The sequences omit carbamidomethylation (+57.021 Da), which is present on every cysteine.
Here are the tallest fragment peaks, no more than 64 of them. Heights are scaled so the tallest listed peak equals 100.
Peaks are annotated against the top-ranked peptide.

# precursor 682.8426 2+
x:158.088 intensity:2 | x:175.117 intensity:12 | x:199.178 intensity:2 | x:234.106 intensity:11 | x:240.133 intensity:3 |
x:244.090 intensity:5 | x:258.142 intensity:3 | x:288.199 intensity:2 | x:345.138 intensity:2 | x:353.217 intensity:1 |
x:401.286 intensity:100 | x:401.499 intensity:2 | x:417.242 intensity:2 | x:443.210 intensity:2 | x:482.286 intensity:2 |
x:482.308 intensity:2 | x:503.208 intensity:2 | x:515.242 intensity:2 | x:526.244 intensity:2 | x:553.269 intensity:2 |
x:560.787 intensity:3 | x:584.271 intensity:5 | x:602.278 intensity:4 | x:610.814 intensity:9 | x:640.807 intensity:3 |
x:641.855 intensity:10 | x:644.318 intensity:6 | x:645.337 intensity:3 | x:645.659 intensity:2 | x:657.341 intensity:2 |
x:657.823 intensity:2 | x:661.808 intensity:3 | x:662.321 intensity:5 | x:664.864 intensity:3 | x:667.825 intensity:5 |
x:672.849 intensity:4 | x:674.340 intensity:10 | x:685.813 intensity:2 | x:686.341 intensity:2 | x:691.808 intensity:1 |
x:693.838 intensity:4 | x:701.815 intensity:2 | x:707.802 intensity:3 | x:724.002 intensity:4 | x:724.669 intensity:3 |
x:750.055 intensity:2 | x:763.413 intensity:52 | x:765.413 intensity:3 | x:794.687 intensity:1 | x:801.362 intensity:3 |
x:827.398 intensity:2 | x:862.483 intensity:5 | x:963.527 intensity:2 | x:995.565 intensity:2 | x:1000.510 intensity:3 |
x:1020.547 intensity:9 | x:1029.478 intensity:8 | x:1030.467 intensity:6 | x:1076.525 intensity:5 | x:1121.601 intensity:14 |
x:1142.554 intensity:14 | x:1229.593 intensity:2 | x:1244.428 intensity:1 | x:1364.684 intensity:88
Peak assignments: 175.117 (y1), 240.133 (int. GTV-H2O), 244.090 (b2), 258.142 (int. GTV), 345.138 (b3), 503.208 (b5), 553.269 (y5), 584.271 (b6-H2O), 602.278 (b6), 674.340 (p-NH3++), 763.413 (y7), 862.483 (y8), 963.527 (y9), 1020.547 (y10), 1121.601 (y11), 1364.684 (p)
Possible peptides: {"DQTGTVPISSFGR": "99%"}
Mods: none
Molecular formula: C58H93N17O21

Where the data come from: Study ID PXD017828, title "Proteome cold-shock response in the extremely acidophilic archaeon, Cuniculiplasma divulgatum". The specimen is from Cuniculiplasma divulgatum. Sample conditions: strain: S5 (JCM 30642T); material: cells; medium: modified DSMZ medium 88. The peptides result from digestion with trypsin.